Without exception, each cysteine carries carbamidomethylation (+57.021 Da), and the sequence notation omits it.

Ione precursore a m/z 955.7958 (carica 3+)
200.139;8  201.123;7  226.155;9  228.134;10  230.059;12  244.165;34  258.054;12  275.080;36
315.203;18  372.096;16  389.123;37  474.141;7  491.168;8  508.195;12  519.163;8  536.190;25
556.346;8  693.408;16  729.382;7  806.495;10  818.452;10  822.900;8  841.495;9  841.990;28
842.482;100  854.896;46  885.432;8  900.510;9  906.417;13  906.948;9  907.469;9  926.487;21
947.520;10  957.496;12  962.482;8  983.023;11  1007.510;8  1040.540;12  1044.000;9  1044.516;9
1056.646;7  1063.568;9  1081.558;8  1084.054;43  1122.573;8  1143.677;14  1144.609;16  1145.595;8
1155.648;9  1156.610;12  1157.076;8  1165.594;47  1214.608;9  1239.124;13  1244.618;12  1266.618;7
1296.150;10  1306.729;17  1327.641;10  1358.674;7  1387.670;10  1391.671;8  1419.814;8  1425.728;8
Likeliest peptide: CNNFYSDITDSEIYSHLIHQIAPK
Confidence: highly likely
PTMs: only the fixed ones
Theoretical neutral mass: 2864.3439 Da
Precursor mass error: +7.5 ppm
Explained intensity: 48%
Bonds covered: 17 of 23
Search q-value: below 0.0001
Protein match: Plastin-2 (A0A7M7H9A6)
Protein's organism: Nasonia vitripennis
Observed mass: 2864.366 Da
Marked peaks:
m/z 1165.59: y20++
m/z 1084.05: y19++
m/z 389.12: b3
m/z 275.08: b2
m/z 244.17: y2
m/z 536.19: b4
m/z 926.49: y16++
m/z 315.20: y3
m/z 1306.73: y11
m/z 372.10: b3-NH3
m/z 693.41: y6
m/z 1143.68: y10
m/z 1239.12: y21++
m/z 508.20: a4
m/z 1040.54: y18++
m/z 258.05: b2-NH3
m/z 983.02: y17++
m/z 818.45: y14++
m/z 1296.15: y22++
m/z 806.50: y7
m/z 226.16: y2-H2O
m/z 1157.08: y20-NH3++
m/z 556.35: y5
m/z 519.16: b4-NH3
m/z 1419.81: y12
m/z 1056.65: y9

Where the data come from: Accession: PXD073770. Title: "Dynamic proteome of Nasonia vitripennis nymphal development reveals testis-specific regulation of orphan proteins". Origin (species): Nasonia vitripennis. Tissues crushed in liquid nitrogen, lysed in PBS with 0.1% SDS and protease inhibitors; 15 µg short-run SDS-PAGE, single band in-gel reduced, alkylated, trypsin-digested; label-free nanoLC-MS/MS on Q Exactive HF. Digest: trypsin. Source instrument: Q Exactive HF.